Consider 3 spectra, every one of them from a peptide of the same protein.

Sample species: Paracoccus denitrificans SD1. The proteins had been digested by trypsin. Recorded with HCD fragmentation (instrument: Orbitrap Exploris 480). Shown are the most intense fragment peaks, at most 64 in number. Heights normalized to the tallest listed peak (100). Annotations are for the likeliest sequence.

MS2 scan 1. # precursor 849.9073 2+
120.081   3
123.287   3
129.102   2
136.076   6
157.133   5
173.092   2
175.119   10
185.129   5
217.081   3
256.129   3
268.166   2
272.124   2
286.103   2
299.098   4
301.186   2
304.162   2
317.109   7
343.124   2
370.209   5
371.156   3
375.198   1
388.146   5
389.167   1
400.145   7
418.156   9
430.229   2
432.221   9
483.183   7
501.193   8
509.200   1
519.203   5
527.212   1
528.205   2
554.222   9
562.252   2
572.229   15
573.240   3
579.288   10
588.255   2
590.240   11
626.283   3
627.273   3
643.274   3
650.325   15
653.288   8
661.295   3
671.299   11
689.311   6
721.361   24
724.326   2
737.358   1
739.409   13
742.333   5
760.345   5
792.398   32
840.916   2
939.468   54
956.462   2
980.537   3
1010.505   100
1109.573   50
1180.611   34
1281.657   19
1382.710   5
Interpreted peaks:
m/z 175.119: y1 +R
m/z 304.162: y2 +E
m/z 375.198: y3 +A
m/z 432.221: y4 +G
m/z 579.288: y5 +F
m/z 650.325: y6 +A
m/z 721.361: y7 +A
m/z 792.398: y8 +A
m/z 939.468: y9 +F
m/z 1010.505: y10 +A
m/z 1109.573: y11 +V
m/z 1180.611: y12 +A
m/z 1281.657: y13 +T
m/z 1382.710: y14 +T
m/z 317.109: b4
m/z 418.156: b5 +T
m/z 519.203: b6 +T
m/z 590.240: b7 +A
m/z 689.311: b8 +V
m/z 760.345: b9 +A
m/z 299.098: b4-18
m/z 400.145: b5-18
m/z 501.193: b6-18
m/z 572.229: b7-18
m/z 671.299: b8-18
m/z 742.333: b9-18
m/z 173.092: int. TA
m/z 217.081: int. DT
m/z 389.167: int. DTTA
m/z 120.081: F immonium
Match: GGSDTTAVAFAAAFGAER
Confidence: almost certain
Next best: none close

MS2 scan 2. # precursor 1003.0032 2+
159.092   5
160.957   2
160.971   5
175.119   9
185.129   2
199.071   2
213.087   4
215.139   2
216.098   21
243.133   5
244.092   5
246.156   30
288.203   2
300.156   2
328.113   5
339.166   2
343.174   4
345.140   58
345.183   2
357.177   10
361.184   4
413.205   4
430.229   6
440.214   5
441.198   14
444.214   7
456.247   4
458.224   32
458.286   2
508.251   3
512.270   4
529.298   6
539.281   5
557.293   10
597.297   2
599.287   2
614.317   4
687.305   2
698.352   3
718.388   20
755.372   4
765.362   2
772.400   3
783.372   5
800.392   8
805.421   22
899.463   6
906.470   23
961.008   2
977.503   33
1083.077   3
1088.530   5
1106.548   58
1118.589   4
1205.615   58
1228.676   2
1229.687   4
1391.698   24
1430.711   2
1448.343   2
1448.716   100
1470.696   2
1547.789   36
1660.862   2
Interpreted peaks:
m/z 175.119: y1 +R
m/z 246.156: y2 +A
m/z 361.184: y3 +D
m/z 508.251: y4 +F
m/z 718.388: y6 +PL
m/z 805.421: y7 +S
m/z 906.470: y8 +T
m/z 977.503: y9 +A
m/z 1106.548: y10 +E
m/z 1205.615: y11 +V
m/z 1391.698: y12 +W
m/z 1448.716: y13 +G
m/z 1547.789: y14 +V
m/z 1660.862: y15 +L
m/z 216.098: b2 +TN
m/z 345.140: b3 +E
m/z 458.224: b4 +L
m/z 557.293: b5 +V
m/z 614.317: b6 +G
m/z 800.392: b7 +W
m/z 899.463: b8 +V
m/z 343.174: y3-18
m/z 1088.530: y10-18
m/z 1430.711: y13-18
m/z 199.071: b2-17
m/z 328.113: b3-17
m/z 440.214: b4-18
m/z 441.198: b4-17
m/z 539.281: b5-18
m/z 783.372: b7-17
m/z 430.229: a4
m/z 529.298: a5
m/z 772.400: a7
m/z 215.139: int. EL-28
m/z 243.133: int. EL
m/z 244.092: int. NE
m/z 300.156: int. VEA
m/z 339.166: int. NEL-18
m/z 357.177: int. NEL
m/z 456.247: int. NELV
m/z 159.092: W immonium
Match: TNELVGWVEATSPLFDAR
Confidence: almost certain
Next best: none close

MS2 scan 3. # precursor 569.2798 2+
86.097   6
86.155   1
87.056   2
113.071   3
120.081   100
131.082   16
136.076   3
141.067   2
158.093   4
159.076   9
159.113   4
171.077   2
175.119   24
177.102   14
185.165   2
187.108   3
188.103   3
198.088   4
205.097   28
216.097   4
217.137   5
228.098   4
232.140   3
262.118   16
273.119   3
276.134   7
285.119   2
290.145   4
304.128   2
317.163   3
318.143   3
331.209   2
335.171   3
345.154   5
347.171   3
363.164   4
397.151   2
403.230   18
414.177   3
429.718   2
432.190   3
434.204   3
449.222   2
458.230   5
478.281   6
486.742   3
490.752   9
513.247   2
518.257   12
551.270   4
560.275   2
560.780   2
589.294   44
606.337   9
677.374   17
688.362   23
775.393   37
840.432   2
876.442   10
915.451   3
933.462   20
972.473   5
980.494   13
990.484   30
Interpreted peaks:
m/z 175.119: y1 +R
m/z 290.145: y2 +D
m/z 403.230: y3 +L
m/z 518.257: y4 +D
m/z 589.294: y5 +A
m/z 688.362: y6 +V
m/z 775.393: y7 +S
m/z 876.442: y8 +T
m/z 933.462: y9 +G
m/z 990.484: y10 +G
m/z 205.097: b2 +FG
m/z 262.118: b3 +G
m/z 363.164: b4 +T
m/z 158.093: y1-17
m/z 273.119: y2-17
m/z 429.718: y8-18(2+)
m/z 915.451: y9-18
m/z 458.230: y9-18(2+)
m/z 972.473: y10-18
m/z 486.742: y10-18(2+)
m/z 345.154: b4-18
m/z 432.190: b5-18
m/z 177.102: a2
m/z 335.171: a4
m/z 560.275: precursor-18(2+)
m/z 131.082: int. GT-28
m/z 141.067: int. GT-18
m/z 159.076: int. GT
m/z 159.113: int. SV-28
m/z 187.108: int. SV
m/z 198.088: int. GGT-18
m/z 216.097: int. GGT
m/z 86.097: L/I immonium
m/z 120.081: F immonium
m/z 560.780: precursor-18(2+) 13C
Match: FGGTSVADLDR
Confidence: almost certain
Next best: none close

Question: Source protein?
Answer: Aspartokinase (Pden_0862, A1B0C9).

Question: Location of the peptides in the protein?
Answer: FGGTSVADLDR (8-18), TNELVGWVEATSPLFDAR (47-64), GGSDTTAVAFAAAFGAER (152-169).

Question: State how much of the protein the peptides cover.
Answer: 47 of 418 amino acid residues (11%).